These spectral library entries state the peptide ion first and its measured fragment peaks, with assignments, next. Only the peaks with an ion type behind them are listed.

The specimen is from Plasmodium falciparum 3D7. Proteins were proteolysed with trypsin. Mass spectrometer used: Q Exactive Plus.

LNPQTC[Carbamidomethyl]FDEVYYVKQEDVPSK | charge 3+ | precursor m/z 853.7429
1) [101.072,3.8] <imm Q>
2) [120.081,8.6] <imm F>
3) [129.103,27.0] <y1-H2O>
4) [130.087,6.9] <y1-NH3>
5) [133.044,2.8] <imm C(cam)>
6) [136.076,43.2] <imm Y>
7) [147.113,13.4] <y1>
8) [157.097,3.3] <y3-H2O 2+>
9) [185.093,4.6] <int. PS>
10) [198.124,12.6] <int. PQ-CO>
11) [200.140,9.2] <a2>
12) [211.108,16.6] <b2-NH3>
13) [216.134,5.1] <y2-H2O>
14) [226.119,51.0] <int. PQ>
15) [228.135,30.2] <b2>
16) [230.113,2.6] <int. QT>
17) [234.145,13.9] <y2>
18) [245.077,3.0] <int. DE>
19) [262.086,5.9] <int. TC[Carbamidomethyl]>
20) [309.156,4.3] <int. PQT-H2O>
21) [313.188,7.1] <y3-H2O>
22) [327.167,14.7] <int. PQT>
23) [331.198,100.0] <y3>
24) [340.162,2.6] <int. NPQ>
25) [344.146,3.7] <int. DEV>
26) [392.144,2.9] <int. FDE>
27) [423.134,3.4] <int. C[Carbamidomethyl]FD>
28) [430.267,43.2] <y4>
29) [465.749,4.2] <y8 2+>
30) [472.205,3.0] <int. QEDV>
31) [487.199,4.0] <int. PQTC[Carbamidomethyl]>
32) [501.230,5.1] <int. KQED>
33) [515.281,2.7] <y9 2+>
34) [524.183,3.6] <int. TC[Carbamidomethyl]FD>
35) [545.294,5.6] <y5>
36) [552.175,3.4] <int. C[Carbamidomethyl]FDE>
37) [596.816,5.5] <y10 2+>
38) [634.269,3.5] <int. PQTC[Carbamidomethyl]F>
39) [674.337,7.2] <y6>
40) [678.350,4.4] <y11 2+>
41) [749.291,9.8] <int. PQTC[Carbamidomethyl]FD>
42) [778.034,47.8] <y19 3+>
43) [785.370,4.6] <y7-NH3>
44) [792.403,4.5] <y13 2+>
45) [802.397,15.7] <y7>
46) [849.920,4.2] <y14 2+>
47) [923.452,8.2] <y15 2+>
48) [930.494,23.4] <y8>
49) [959.391,4.8] <b8-NH3>
50) [1003.471,11.3] <y16 2+>
51) [1029.559,12.8] <y9>
52) [1045.473,2.7] <y17-NH3 2+>
53) [1053.992,33.3] <y17 2+>
54) [1109.509,7.3] <y18-NH3 2+>
55) [1118.022,7.1] <y18 2+>
56) [1166.548,22.0] <y19 2+>
57) [1192.624,14.4] <y10>
58) [1355.688,12.0] <y11>
59) [1454.753,4.1] <y12>
P(correct): 99%

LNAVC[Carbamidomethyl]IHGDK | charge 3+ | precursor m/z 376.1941
1) [110.072,41.3] <imm H>
2) [129.103,86.6] <y1-H2O>
3) [130.087,53.0] <y1-NH3>
4) [133.043,38.9] <imm C(cam)>
5) [147.113,74.3] <y1>
6) [200.141,8.7] <a2>
7) [211.108,22.1] <b2-NH3>
8) [228.135,24.8] <b2>
9) [262.139,8.0] <y2>
10) [285.157,14.5] <y5 2+>
11) [310.116,16.8] <int. HGD>
12) [319.162,41.9] <y3>
13) [356.660,7.7] <y6-NH3 2+>
14) [365.173,33.1] <y6 2+>
15) [411.182,25.2] <int. C[Carbamidomethyl]IH>
16) [414.705,23.0] <y7 2+>
17) [438.210,13.2] <y4-H2O>
18) [450.225,11.0] <y8 2+>
19) [456.222,61.8] <y4>
20) [498.730,12.3] <y9-NH3 2+>
21) [569.310,27.9] <y5>
22) [712.306,7.9] <y6-NH3>
23) [729.336,100.0] <y6>
24) [828.405,35.4] <y7>
P(correct): 99%

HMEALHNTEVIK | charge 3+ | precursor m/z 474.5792
1) [102.055,13.9] <imm E>
2) [110.072,100.0] <imm H>
3) [129.103,64.1] <y1-H2O>
4) [130.087,41.4] <y1-NH3>
5) [147.113,44.3] <y1>
6) [260.197,11.3] <y2>
7) [269.108,21.6] <b2>
8) [360.168,13.0] <b6 2+>
9) [417.189,12.3] <b7 2+>
10) [420.735,10.2] <y7 2+>
11) [458.710,8.8] <b8-H2O 2+>
12) [467.714,12.4] <b8 2+>
13) [469.186,10.9] <b4>
14) [504.278,10.8] <y9-NH3 2+>
15) [523.234,14.9] <b9-H2O 2+>
16) [532.235,42.4] <b9 2+>
17) [554.278,11.1] <a5>
18) [581.769,13.4] <b10 2+>
19) [582.272,32.7] <b5>
20) [703.401,15.2] <y6>
21) [840.460,5.8] <y7>
P(correct): 99%

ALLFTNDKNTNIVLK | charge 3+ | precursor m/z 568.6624
1) [120.081,24.4] <imm F>
2) [129.103,21.0] <y1-H2O>
3) [130.087,12.1] <y1-NH3>
4) [147.113,22.1] <y1>
5) [157.134,100.0] <a2>
6) [185.129,50.8] <b2>
7) [199.181,7.0] <int. LL-CO>
8) [216.098,4.5] <int. TN>
9) [221.129,4.9] <int. FT-CO>
10) [227.176,2.6] <int. LL>
11) [233.165,19.4] <int. LF-CO>
12) [242.187,4.9] <y2-H2O>
13) [249.123,4.3] <int. FT>
14) [260.197,24.7] <y2>
15) [261.160,7.9] <int. LF>
16) [298.213,7.0] <b3>
17) [331.126,3.2] <int. TND>
18) [359.266,10.1] <y3>
19) [362.209,2.1] <int. LFT>
20) [443.225,1.9] <int. NTNI>
21) [459.218,1.9] <int. TNDK>
22) [465.292,1.9] <y8 2+>
23) [472.350,2.8] <y4>
24) [478.193,2.8] <int. FTND>
25) [522.809,2.5] <y9 2+>
26) [571.318,3.1] <y10-NH3 2+>
27) [579.829,7.9] <y10 2+>
28) [586.392,2.7] <y5>
29) [621.347,3.2] <y11-H2O 2+>
30) [621.842,3.7] <y11-NH3 2+>
31) [630.352,30.9] <y11 2+>
32) [694.879,6.1] <y12-H2O 2+>
33) [695.379,6.9] <y12-NH3 2+>
34) [703.887,36.5] <y12 2+>
35) [751.425,5.3] <y13-H2O 2+>
36) [751.922,7.5] <y13-NH3 2+>
37) [760.429,41.5] <y13 2+>
38) [801.487,11.0] <y7>
39) [816.972,1.8] <y14 2+>
40) [817.480,2.3] <y14 2+ iso1>
41) [929.581,6.3] <y8>
42) [1000.511,2.1] <b9-NH3>
43) [1044.612,4.3] <y9>
44) [1141.628,1.9] <y10-NH3>
45) [1158.650,5.4] <y10>
46) [1242.664,2.4] <y11-NH3>
47) [1259.702,5.4] <y11>
P(correct): 99%

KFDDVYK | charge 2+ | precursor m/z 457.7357
1) [101.108,4.6] <a1>
2) [120.081,17.4] <imm F>
3) [129.103,100.0] <y1-H2O>
4) [130.087,38.9] <y1-NH3>
5) [136.076,67.9] <imm Y>
6) [147.113,41.4] <y1>
7) [231.060,2.2] <int. DD>
8) [248.176,1.1] <a2>
9) [259.145,3.7] <b2-NH3>
10) [263.103,3.5] <int. FD>
11) [276.171,2.3] <b2>
12) [292.167,5.7] <y2-H2O>
13) [310.177,37.9] <y2>
14) [330.130,9.0] <int. DDV>
15) [374.172,1.3] <b3-NH3>
16) [378.130,22.4] <int. FDD>
17) [391.199,6.7] <b3>
18) [409.245,13.6] <y3>
19) [449.220,28.2] <prec-NH3 2+>
20) [477.196,7.4] <int. FDDV>
21) [488.214,3.0] <b4-H2O>
22) [489.200,12.2] <b4-NH3>
23) [493.192,1.2] <int. DDVY>
24) [506.226,8.8] <b4>
25) [524.272,11.2] <y4>
26) [577.303,5.1] <a5>
27) [587.283,2.4] <b5-H2O>
28) [588.269,7.1] <b5-NH3>
29) [605.294,9.0] <b5>
30) [639.299,20.0] <y5>
31) [740.368,4.8] <a6>
32) [768.357,3.6] <b6>
33) [769.349,2.3] <y6-NH3>
34) [786.369,59.3] <y6>
P(correct): 99%